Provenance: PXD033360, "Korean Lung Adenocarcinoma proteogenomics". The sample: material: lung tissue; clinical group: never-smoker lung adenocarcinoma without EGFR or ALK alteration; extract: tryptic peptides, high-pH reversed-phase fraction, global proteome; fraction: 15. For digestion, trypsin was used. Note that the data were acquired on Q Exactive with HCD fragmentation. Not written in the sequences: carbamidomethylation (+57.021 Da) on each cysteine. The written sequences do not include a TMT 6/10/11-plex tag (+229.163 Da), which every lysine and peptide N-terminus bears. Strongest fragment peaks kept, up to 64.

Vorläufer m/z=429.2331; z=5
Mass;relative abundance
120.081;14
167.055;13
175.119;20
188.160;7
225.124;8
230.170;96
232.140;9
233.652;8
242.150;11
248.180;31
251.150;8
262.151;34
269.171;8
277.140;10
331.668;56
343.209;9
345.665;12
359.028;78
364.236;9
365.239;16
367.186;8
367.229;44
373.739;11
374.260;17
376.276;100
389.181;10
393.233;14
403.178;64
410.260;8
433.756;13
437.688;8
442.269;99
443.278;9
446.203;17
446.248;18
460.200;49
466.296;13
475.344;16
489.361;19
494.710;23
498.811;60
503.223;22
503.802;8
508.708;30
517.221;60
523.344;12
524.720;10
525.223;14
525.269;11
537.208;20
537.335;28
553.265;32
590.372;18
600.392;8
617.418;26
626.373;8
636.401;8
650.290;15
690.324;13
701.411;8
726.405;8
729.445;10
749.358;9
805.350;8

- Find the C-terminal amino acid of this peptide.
  Lysine (K).

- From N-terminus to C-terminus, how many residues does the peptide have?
  13 residues.

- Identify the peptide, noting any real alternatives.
  YCHDNNIIHRDVK
Estimated confidence: very strong

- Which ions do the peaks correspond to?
  376.276 y1, 475.344 y2, 590.372 y3, 373.739 y4++, 442.269 y5++, 498.811 y6++, 393.233 b1, 553.265 b2, 690.324 b3, 345.665 b3++, 805.350 b4, 403.178 b4++, 460.200 b5++, 517.221 b6++, 729.445 y4-NH3, 433.756 y5-NH3++, 508.708 b6-NH3++, 365.239 a1, 525.269 a2, 251.150 int. IH, 364.236 int. IIH, 230.170 whole tag